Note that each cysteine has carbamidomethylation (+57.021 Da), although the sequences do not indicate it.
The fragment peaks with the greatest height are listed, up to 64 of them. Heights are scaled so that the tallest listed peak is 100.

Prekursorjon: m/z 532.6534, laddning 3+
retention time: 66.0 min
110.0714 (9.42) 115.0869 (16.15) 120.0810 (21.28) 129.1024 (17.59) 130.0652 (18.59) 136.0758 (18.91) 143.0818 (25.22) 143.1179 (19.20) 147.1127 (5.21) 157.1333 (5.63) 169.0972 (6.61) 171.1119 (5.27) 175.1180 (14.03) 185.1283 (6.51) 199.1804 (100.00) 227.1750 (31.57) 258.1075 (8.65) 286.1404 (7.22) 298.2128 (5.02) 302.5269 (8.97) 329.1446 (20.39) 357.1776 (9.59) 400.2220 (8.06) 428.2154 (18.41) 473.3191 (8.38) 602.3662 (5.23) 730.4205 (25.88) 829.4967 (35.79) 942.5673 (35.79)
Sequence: LLAAADVIVQEGLRK - 0.99
Modified residues: none
Error: -1.4 ppm
Assignments: 199.1804 = a2, 829.4967 = y7, 942.5673 = y8, 227.1750 = b2, 730.4205 = y6, 143.0818 = internal AA, 329.1446 = internal AAAD, 143.1179 = internal GL-CO, 428.2154 = internal QEGL, 129.1024 = y1-H2O, 115.0869 = internal AA-CO, 357.1776 = internal VQE, 258.1075 = internal QE, 473.3191 = y4, 286.1404 = internal ADV, 185.1283 = internal LA, 157.1333 = internal LA-CO, 171.1119 = internal GL, 602.3662 = y5, 147.1127 = y1, 298.2128 = b3

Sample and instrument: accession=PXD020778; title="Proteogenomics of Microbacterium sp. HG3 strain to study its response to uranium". The specimen is from Microbacterium sp. Recorded for this sample: strain: HG3. Proteolysis: trypsin. What were the spectra measured on? Q Exactive HF.